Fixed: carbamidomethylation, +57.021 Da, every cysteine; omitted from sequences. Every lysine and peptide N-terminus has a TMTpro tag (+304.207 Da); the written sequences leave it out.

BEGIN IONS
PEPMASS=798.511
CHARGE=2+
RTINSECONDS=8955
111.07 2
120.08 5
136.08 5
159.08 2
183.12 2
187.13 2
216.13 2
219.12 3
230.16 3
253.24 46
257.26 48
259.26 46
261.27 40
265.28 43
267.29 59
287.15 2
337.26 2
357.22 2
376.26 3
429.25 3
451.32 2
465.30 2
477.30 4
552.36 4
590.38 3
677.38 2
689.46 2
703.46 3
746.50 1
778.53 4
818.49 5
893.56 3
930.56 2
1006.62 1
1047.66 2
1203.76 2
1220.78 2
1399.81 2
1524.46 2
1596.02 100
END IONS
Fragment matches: y1 (451.32), y2 (552.36), y4 (778.53), y5 (893.56), y8 (1220.78), b1 (376.26), b2 (477.30), b3 (590.38), b4 (703.46), b5 (818.49), y8-NH3 (1203.76), prec (1596.02)
Putative peptide: ATIIDILTK (probable)
PTMs: only the fixed ones
Elemental formula: C61[13C]14H132N12[15N]4O20
Monoisotopic mass: 1595.0155 Da
Bond coverage: 7 of 8
Order taken from the database: none

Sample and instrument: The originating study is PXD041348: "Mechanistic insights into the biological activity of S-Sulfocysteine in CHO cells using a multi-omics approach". Sampled organism(s): Cricetulus griseus. Sample conditions: run type: fraction series; strain: CHO-K1 GS; material: cells; extract: tryptic peptides, high pH reversed-phase fraction; fraction: fraction 4. The digest was prepared with trypsin. Mass spectrometer: timsTOF Pro.